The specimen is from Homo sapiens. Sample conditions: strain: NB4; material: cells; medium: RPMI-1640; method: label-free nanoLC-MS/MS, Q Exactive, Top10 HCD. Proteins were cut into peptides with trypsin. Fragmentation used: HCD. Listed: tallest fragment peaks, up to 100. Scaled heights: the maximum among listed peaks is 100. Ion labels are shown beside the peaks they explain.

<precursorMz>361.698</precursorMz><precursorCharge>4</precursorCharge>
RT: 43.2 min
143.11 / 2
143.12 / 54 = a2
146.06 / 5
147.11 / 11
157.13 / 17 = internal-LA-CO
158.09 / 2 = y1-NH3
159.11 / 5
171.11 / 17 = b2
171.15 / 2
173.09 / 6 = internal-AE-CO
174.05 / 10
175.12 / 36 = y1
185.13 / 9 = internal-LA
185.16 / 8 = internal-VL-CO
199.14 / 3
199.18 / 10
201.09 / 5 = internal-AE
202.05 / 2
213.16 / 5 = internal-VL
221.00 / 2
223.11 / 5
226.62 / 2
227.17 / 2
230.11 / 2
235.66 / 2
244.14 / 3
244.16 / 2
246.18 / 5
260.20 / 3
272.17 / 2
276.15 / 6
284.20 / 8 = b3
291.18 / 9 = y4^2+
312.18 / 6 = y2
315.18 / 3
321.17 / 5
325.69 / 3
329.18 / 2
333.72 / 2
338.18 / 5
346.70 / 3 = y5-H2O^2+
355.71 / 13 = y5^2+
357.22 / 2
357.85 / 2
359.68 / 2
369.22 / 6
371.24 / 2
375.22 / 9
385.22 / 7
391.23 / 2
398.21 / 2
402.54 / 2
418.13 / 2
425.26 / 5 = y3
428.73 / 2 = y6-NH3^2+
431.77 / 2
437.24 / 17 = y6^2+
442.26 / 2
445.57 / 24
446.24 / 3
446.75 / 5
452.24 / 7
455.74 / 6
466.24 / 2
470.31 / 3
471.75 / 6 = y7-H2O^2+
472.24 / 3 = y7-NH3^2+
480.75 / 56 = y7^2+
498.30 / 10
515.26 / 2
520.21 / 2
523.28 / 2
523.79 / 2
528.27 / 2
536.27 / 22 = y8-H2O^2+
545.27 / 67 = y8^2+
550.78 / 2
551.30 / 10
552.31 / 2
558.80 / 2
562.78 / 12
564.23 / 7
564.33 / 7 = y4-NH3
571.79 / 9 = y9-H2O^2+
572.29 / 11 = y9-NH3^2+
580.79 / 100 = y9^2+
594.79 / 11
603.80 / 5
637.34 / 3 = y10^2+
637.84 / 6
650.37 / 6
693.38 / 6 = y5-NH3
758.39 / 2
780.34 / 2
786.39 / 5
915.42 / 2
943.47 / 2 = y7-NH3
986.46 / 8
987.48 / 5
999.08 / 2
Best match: AVLAESYERIHR
Conf.: 99%
Modifications: none | Molecular formula: C63H102N20O19 | Calculated monoisotopic mass: 1442.7630 Da | Cleavages seen: 10 of 11 | Protein's organism: Homo sapiens | Order not shown by the fragments: A1-V2